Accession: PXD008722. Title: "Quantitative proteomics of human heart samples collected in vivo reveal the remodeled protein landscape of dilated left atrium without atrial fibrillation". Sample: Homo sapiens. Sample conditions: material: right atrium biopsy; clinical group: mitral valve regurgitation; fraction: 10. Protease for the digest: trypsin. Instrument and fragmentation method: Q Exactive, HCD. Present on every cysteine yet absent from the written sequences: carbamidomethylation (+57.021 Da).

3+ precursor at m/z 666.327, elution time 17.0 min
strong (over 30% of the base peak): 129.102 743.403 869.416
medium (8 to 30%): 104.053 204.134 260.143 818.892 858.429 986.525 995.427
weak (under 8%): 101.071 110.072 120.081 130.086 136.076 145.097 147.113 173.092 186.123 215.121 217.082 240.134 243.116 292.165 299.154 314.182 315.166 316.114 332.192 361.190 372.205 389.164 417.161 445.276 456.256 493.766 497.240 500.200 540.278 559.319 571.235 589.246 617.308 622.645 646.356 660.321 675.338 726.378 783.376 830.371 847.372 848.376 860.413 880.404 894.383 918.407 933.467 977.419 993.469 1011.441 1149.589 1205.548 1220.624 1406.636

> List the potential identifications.
MKTATDEAYKDPSNLQGK (99%)

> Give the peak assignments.
Q immonium = 101.07 | M immonium = 104.05 | y(1)-H2O = 129.10 | y(1)-NH3 = 130.09 | Y immonium = 136.08 | internal TA-CO = 145.10 | y(1) = 147.11 | internal TA = 173.09 | y(2)-H2O = 186.12 | y(2) = 204.13 | internal TD = 217.08 | b(2)-NH3 = 243.12 | b(2) = 260.14 | internal YK = 292.17 | y(3)-H2O = 314.18 | y(3)-NH3 = 315.17 | internal DEA = 316.11 | y(3) = 332.19 | b(3) = 361.19 | y(7)++ = 372.21 | internal TATD = 389.16 | internal ATDE = 417.16 | y(4) = 445.28 | y(9)++ = 493.77 | internal PSNLQ = 540.28 | y(5) = 559.32 | y(17)+++ = 622.65 | y(6) = 646.36 | p-H2O+++ = 660.32 | y(12)++ = 675.34 | y(7)-NH3 = 726.38 | y(7) = 743.40 | y(14)++ = 783.38 | y(15)++ = 818.89 | b(8)-H2O = 830.37 | b(8) = 848.38 | y(8) = 858.43 | y(16)-H2O++ = 860.41 | y(16)++ = 869.42 | y(17)++ = 933.47 | y(9) = 986.53 | b(9) = 1011.44 | y(10) = 1149.59 | y(11) = 1220.62